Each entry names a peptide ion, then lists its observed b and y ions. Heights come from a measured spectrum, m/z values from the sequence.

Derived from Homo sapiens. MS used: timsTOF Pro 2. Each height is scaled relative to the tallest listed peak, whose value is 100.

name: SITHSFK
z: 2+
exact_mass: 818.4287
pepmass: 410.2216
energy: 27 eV
productMz: [294.181, 302.171, 381.213, 439.230, 518.272, 526.262, 619.320, 673.330, 732.404]
rel_int: [15, 29, 35, 24, 27, 7, 100, 21, 16]
assignment: ["y2+", "b3+", "y3+", "b4+", "y4+", "b5+", "y5+", "b6+", "y6+"]

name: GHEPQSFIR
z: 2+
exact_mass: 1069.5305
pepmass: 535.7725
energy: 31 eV
productMz: [288.203, 324.130, 522.303, 549.242, 650.362, 747.415, 876.457]
rel_int: [31, 64, 33, 10, 51, 100, 28]
assignment: ["y2+", "b3+", "y4+", "b5+", "y5+", "y6+", "y7+"]

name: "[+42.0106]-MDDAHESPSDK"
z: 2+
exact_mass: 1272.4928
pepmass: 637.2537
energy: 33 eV
productMz: [262.140, 289.085, 349.172, 404.112, 446.225, 475.149, 533.257, 612.208, 662.299, 741.251, 799.358, 828.283, 870.395, 985.422, 1100.449, 1127.395]
rel_int: [58, 58, 46, 28, 55, 51, 100, 47, 35, 57, 50, 63, 26, 22, 12, 28]
assignment: ["y2+", "b2+", "y3+", "b3+", "y4+", "b4+", "y5+", "b5+", "y6+", "b6+", "y7+", "b7+", "y8+", "y9+", "y10+", "b10+"]

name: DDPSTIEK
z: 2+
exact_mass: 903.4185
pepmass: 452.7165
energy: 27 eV
productMz: [231.061, 276.155, 389.239, 490.287, 577.319, 674.372, 789.399]
rel_int: [6, 10, 13, 30, 65, 100, 2]
assignment: ["b2+", "y2+", "y3+", "y4+", "y5+", "y6+", "y7+"]

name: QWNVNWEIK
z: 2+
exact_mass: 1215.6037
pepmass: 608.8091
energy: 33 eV
productMz: [260.197, 315.145, 389.239, 429.188, 575.319, 642.299, 689.362, 788.430, 902.473, 1088.552]
rel_int: [55, 30, 39, 8, 42, 8, 62, 25, 100, 8]
assignment: ["y2+", "b2+", "y3+", "b3+", "y4+", "b5+", "y5+", "y6+", "y7+", "y8+"]

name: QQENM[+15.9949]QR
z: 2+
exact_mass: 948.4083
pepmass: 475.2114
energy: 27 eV
productMz: [257.124, 450.213, 564.256, 647.245, 693.298, 821.357]
rel_int: [54, 73, 44, 100, 88, 46]
assignment: ["b2+", "y3+", "y4+", "b5+", "y5+", "y6+"]

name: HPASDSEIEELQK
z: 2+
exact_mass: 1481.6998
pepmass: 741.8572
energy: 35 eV
productMz: [235.119, 275.171, 388.255, 393.188, 508.215, 517.298, 646.341, 724.290, 837.374, 966.416, 1090.526, 1095.459, 1177.558, 1248.595]
rel_int: [54, 100, 80, 29, 12, 81, 46, 26, 29, 12, 13, 29, 38, 25]
assignment: ["b2+", "y2+", "y3+", "b4+", "b5+", "y4+", "y5+", "b7+", "b8+", "b9+", "y9+", "b10+", "y10+", "y11+"]

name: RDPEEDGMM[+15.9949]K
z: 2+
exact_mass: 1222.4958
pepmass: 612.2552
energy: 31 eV
productMz: [272.135, 294.148, 425.189, 482.210, 498.231, 597.237, 627.273, 726.280, 742.300, 799.322, 930.362, 952.375]
rel_int: [58, 79, 100, 11, 14, 36, 51, 27, 71, 47, 26, 31]
assignment: ["b2+", "y2+", "y3+", "y4+", "b4+", "y5+", "b5+", "y6+", "b6+", "b7+", "b8+", "y8+"]

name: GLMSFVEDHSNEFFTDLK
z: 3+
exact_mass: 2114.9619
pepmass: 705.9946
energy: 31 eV
productMz: [260.197, 302.153, 389.185, 476.271, 536.254, 623.340, 741.331, 764.365, 790.865, 864.399, 907.915, 973.435]
rel_int: [12, 11, 22, 51, 36, 54, 57, 71, 42, 27, 100, 90]
assignment: ["y2+", "b3+", "b4+", "y4+", "b5+", "y5+", "y12++", "b7+", "y13++", "y14++", "y15++", "y16++"]